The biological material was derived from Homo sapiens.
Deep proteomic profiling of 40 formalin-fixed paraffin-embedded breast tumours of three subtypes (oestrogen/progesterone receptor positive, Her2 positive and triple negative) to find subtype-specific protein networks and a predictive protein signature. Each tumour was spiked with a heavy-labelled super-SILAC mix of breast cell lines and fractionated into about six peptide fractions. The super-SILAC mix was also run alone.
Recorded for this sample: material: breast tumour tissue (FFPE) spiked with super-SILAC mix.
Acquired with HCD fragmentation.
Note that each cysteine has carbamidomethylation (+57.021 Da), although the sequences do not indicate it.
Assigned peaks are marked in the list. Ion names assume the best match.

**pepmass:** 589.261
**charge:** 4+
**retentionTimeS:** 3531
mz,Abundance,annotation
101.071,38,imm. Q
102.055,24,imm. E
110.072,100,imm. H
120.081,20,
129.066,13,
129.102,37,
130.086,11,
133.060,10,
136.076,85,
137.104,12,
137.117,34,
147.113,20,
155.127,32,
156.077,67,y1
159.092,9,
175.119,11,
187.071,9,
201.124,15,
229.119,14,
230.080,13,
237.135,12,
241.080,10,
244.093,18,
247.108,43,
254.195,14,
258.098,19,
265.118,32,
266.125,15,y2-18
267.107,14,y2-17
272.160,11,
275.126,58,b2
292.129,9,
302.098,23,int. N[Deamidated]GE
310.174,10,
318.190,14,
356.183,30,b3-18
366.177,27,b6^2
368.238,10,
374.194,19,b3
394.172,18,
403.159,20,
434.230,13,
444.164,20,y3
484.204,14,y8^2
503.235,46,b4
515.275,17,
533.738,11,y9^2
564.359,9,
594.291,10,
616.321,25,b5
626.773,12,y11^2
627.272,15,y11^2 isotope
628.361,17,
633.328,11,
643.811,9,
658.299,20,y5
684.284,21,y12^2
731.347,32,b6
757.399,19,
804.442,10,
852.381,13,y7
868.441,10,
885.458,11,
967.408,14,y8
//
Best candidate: HHVELDQQN[Deamidated]GEVDGHTICQH (very high, 98%)
Mods: deamidation on N9 | Formula: C96H144N32O36S | Protein match: Pogo transposable element with ZNF domain (POGZ, Q7Z3K3) | Location: 515-534 | Protein's organism: Homo sapiens | Observed mass: 2353.015 Da